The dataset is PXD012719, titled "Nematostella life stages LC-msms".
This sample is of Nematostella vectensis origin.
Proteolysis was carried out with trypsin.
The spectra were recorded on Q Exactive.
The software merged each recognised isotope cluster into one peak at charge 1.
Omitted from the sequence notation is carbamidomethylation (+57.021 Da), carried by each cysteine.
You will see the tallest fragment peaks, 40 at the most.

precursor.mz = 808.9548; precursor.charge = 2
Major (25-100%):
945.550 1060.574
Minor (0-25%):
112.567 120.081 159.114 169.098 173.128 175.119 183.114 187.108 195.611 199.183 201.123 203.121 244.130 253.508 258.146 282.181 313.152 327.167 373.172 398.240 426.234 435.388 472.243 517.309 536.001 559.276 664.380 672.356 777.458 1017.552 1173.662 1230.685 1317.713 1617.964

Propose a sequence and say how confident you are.
ISVSGLDPAIFQLTR - 0.99

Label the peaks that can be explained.
F immonium (120.08), internal SV-CO (159.11), internal PA (169.10), a2 (173.13), y1 (175.12), b2-H2O (183.11), internal SV (187.11), b2 (201.12), internal VSG (244.13), internal SGL (258.15), b3-H2O (282.18), internal SGLD (373.17), b5-H2O (426.23), y4 (517.31), y5 (664.38), b7 (672.36), y6 (777.46), y8 (945.55), y9 (1060.57), y10 (1173.66), y11 (1230.69), y12 (1317.71)

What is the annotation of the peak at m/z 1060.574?
Peak at m/z 1060.574, assigned y9: the last 9 residues (DPAIFQLTR), charge 1+.

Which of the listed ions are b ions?
b2 and b7.

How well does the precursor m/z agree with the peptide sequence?
The calculated m/z is 808.9540, so the error is +1.0 ppm.

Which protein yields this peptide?
Leucine-rich repeat-containing protein 47 (NEMVEDRAFT_v1g203816, A7RY02), residues 28 to 42.